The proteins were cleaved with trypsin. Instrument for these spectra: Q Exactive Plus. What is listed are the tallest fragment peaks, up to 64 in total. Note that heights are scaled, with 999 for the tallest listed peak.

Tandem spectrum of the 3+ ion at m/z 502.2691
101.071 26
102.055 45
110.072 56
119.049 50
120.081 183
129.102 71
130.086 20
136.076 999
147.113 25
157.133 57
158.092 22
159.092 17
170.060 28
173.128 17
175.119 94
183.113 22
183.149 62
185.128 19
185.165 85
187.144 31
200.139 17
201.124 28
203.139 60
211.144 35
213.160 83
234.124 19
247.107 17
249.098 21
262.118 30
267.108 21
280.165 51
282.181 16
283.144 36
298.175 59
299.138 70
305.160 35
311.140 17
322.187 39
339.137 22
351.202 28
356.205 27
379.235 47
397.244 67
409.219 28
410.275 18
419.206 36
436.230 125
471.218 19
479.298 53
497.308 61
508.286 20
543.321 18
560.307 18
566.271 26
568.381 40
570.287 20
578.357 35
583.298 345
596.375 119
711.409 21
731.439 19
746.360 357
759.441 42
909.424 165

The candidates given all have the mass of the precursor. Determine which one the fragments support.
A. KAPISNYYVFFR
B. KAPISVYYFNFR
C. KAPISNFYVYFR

It is B, KAPISVYYFNFR. Count of matched b and y ions: 5 for A, 11 for B and 5 for C.

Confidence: 0.99
Ions assigned: 175.119 is y1; 322.187 is y2; 436.230 is y3; 583.298 is y4; 746.360 is y5; 909.424 is y6; 200.139 is b2; 410.275 is b4; 497.308 is b5; 596.375 is b6; 759.441 is b7; 158.092 is y1-17; 305.160 is y2-17; 419.206 is y3-17; 566.271 is y4-17; 183.113 is b2-17; 280.165 is b3-17; 479.298 is b5-18; 568.381 is a6; 731.439 is a7; 173.128 is internal IS-28; 183.149 is internal PI-28; 201.124 is internal IS; 211.144 is internal PI; 234.124 is internal FN-28; 262.118 is internal FN; 282.181 is internal API; 283.144 is internal YF-28; 298.175 is internal PIS; 311.140 is internal YF; 397.244 is internal PISV; 560.307 is internal PISVY; 120.081 is immonium F; 136.076 is immonium Y